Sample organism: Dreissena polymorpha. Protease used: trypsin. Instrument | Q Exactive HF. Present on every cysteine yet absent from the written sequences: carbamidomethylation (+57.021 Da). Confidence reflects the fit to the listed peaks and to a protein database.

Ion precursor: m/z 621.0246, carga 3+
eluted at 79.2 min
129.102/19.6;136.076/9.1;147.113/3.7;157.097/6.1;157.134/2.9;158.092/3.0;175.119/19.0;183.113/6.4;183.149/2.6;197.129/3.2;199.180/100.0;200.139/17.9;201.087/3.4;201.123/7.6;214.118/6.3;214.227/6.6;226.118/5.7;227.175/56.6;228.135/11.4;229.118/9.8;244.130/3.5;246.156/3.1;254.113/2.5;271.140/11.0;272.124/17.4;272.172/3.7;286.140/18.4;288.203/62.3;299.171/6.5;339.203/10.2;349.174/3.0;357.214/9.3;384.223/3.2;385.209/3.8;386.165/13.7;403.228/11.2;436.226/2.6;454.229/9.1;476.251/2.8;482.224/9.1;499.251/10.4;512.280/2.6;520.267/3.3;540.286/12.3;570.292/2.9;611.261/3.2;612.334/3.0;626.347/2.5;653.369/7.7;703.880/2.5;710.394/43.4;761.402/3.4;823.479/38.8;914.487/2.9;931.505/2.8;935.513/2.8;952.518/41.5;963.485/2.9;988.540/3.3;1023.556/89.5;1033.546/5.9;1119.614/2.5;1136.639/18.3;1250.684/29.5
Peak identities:
| m/z | ion |
|---|---|
| 175.119 | y1 +R |
| 288.203 | y2 +L |
| 403.228 | y3 +D |
| 540.286 | y4 +H |
| 653.369 | y5 +L |
| 710.394 | y6 +G |
| 823.479 | y7 +I |
| 952.518 | y8 +E |
| 1023.556 | y9 +A |
| 512.280 | y9²⁺ |
| 1136.639 | y10 +I |
| 1250.684 | y11 +N |
| 703.880 | y13²⁺ +GV |
| 761.402 | y14²⁺ +D |
| 227.175 | b2 +IL |
| 158.092 | y1-NH3 |
| 1119.614 | y10-NH3 |
| 199.180 | a2 |
| 129.102 | int GV-CO |
| 157.097 | int GV |
| 200.139 | int NI-CO |
| 201.087 | int AE |
| 201.123 | int ID-CO |
| 214.118 | int VN |
| 228.135 | int NI |
| 229.118 | int ID |
| 271.140 | int GVN |
| 272.124 | int DGV |
| 286.140 | int IDG |
| 299.171 | int NIA |
| 384.223 | int GVNI |
| 385.209 | int IDGV |
| 386.165 | int DGVN |
Interpretation: ILIDGVNIAEIGLHDLR [very high]
Modifications: none; Elemental formula: C83H141N23O25; Monoisotopic mass: 1860.0469 Da; Precursor mass error: +2.7 ppm; Share of listed intensity explained: 83%; Bond coverage: 14 of 16; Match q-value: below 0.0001; Source protein: ABC transporter domain-containing protein (DPMN_023628, A0A9D4LMH2); Residues: 112-128; Species: Dreissena polymorpha; Residues the ladder does not order: G5-V6